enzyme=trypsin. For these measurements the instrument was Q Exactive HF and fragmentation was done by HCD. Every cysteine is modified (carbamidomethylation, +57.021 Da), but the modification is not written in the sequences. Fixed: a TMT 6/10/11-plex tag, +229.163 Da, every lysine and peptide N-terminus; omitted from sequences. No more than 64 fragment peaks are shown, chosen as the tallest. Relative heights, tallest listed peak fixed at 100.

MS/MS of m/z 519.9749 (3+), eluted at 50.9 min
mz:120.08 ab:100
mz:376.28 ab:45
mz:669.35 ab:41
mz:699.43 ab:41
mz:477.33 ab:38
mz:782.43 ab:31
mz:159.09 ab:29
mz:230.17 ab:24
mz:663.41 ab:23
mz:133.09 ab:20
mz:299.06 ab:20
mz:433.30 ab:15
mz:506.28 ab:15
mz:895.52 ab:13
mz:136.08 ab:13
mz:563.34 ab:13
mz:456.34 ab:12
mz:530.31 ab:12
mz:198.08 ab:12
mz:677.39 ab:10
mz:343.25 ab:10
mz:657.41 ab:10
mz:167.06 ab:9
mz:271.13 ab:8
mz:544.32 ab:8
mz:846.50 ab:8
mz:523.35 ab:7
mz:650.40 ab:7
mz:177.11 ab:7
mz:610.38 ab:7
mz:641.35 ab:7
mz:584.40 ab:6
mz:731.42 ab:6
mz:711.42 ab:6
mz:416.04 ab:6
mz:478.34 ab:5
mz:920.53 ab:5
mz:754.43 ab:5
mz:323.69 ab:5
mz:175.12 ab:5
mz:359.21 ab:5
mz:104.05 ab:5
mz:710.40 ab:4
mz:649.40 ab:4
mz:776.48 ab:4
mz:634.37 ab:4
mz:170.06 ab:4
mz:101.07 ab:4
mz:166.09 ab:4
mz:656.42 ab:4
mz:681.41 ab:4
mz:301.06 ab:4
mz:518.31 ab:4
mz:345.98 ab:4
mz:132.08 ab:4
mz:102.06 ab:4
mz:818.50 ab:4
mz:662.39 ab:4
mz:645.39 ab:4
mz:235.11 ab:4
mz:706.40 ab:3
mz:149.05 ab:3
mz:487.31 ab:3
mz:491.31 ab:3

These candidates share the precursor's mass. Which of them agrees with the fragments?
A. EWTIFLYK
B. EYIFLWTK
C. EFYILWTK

C
Compare the matched b and y ions: 2 for A, 7 for B and 9 for C.

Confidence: very strong
Peak assignments: 120.08 [immonium F], 376.28 [y_1], 669.35 [b_3], 477.33 [y_2], 782.43 [b_4], 159.09 [immonium W], 230.17 [intact tag], 663.41 [y_3], 506.28 [b_2], 895.52 [b_5], 136.08 [immonium Y], 641.35 [a_3], 754.43 [a_4], 323.69 [y_3-NH3(2+)], 359.21 [b_1], 776.48 [y_4], 518.31 [y_6-NH3(2+)], 102.06 [immonium E], 645.39 [y_3-H2O]